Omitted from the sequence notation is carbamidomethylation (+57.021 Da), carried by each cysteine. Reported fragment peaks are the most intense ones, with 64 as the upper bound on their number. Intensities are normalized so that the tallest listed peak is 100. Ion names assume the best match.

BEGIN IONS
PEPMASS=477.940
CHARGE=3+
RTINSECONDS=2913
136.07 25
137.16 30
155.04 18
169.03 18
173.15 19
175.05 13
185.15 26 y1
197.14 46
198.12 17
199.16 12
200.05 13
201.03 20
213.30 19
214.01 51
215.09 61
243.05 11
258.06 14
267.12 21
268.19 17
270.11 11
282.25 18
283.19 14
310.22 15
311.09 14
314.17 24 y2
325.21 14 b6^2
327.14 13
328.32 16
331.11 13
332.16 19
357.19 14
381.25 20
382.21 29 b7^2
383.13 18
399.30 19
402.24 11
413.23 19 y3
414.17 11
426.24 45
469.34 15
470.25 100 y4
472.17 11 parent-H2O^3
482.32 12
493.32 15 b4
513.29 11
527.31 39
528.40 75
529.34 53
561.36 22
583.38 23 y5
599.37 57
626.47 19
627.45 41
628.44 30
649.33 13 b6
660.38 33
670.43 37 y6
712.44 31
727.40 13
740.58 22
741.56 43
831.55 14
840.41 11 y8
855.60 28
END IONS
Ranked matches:
* K(+8)VPCVGLSIGVER(+10), secure
PTMs: a heavy SILAC label on K1 and a heavy SILAC label on R13
Chemical formula: C49[13C]12H108N12[15N]6O18S
Intensity explained: 20%
Bond coverage: 9 of 12
Neutral mass: 1430.798 Da
Order not shown by the fragments: K1-C4

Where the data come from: The sample was obtained from Homo sapiens. Sample conditions: strain: HEK293 Flp-In T-REx; material: whole cell lysate; medium: SILAC DMEM high glucose with 10% dialyzed FBS; time: 72 h after siRNA transfection; silac mix: TRABD siRNA versus non-targeting siRNA. Peptides were generated by digestion with trypsin. Instrument used: Orbitrap Ascend. Fragmentation used: HCD. Fragments were measured at unit resolution, so match them within 0.5 m/z.